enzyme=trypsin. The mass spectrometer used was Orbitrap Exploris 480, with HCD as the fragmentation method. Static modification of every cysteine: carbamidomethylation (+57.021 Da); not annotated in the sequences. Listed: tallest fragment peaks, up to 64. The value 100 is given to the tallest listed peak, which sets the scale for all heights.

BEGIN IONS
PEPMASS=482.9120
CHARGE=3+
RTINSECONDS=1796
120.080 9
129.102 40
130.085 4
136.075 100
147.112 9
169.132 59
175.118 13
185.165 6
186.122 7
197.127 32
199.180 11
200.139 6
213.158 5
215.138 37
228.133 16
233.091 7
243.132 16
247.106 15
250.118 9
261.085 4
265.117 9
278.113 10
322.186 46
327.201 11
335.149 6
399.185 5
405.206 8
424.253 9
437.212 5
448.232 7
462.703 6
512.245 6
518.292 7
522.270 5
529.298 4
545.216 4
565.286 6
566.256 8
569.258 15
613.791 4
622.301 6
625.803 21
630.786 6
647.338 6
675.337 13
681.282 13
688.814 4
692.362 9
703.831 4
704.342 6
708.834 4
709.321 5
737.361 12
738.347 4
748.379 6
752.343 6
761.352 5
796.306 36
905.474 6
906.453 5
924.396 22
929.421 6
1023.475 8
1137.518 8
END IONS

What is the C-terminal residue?
Arginine, written R.

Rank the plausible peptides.
PVINVKDDEDFR
Confidence: 0.99

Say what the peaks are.
  175.118 y1
  322.186 y2
  437.212 y3
  566.256 y4
  681.282 y5
  796.306 y6
  924.396 y7
  462.703 y7²⁺
  1023.475 y8
  512.245 y8²⁺
  1137.518 y9
  569.258 y9²⁺
  625.803 y10²⁺
  675.337 y11²⁺
  197.127 b2
  424.253 b4
  169.132 a2
  185.165 int VI-CO
  200.139 int IN-CO
  213.158 int VI
  228.133 int IN
  327.201 int VIN
  120.080 immonium F

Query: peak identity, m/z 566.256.
m/z 566.256, ion y4, the last 4 residues (EDFR), charge 1+.

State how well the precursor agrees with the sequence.
The mass error is -0.6 ppm, as the calculated m/z is 482.9123.

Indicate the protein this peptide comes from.
Thioredoxin-like protein (txl-1, G5EES9), residues 2 to 13.

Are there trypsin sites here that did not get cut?
1 (after K6).